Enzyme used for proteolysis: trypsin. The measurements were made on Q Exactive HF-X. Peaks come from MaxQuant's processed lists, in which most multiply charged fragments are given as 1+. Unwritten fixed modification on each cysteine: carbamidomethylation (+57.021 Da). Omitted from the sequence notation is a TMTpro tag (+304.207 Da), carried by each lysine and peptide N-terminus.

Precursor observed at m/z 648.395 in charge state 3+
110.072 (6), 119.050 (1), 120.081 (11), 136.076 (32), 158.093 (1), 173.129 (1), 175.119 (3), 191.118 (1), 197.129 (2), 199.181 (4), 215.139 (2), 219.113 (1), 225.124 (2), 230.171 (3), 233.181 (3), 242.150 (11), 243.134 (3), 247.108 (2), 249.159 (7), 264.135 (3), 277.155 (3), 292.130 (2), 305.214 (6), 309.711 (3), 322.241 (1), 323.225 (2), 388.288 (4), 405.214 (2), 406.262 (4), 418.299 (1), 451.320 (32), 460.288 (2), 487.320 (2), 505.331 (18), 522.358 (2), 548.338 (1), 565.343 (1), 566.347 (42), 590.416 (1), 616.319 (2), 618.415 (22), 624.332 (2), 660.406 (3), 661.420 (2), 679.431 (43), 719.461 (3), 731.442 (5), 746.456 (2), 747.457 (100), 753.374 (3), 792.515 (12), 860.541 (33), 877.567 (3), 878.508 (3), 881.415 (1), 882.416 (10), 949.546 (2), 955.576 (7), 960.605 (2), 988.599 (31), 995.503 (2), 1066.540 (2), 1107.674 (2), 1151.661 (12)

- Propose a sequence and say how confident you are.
  TVLELQYILDK - almost certain

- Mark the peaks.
  451.320 (y1); 566.347 (y2); 679.431 (y3); 792.515 (y4); 955.576 (y5); 406.262 (b1); 505.331 (b2); 618.415 (b3); 747.457 (b4); 860.541 (b5); 988.599 (b6); 1151.661 (b7); 548.338 (y2-H2O); 661.420 (y3-H2O); 487.320 (b2-H2O); 590.416 (a3); 719.461 (a4); 960.605 (a6); 215.139 (internal LE-CO); 225.124 (internal LE-H2O); 242.150 (internal LQ); 243.134 (internal LE); 249.159 (internal YI-CO); 264.135 (internal QY-CO); 277.155 (internal YI); 292.130 (internal QY); 405.214 (internal LQY); 136.076 (imm(Y)); 305.214 (cleaved tag)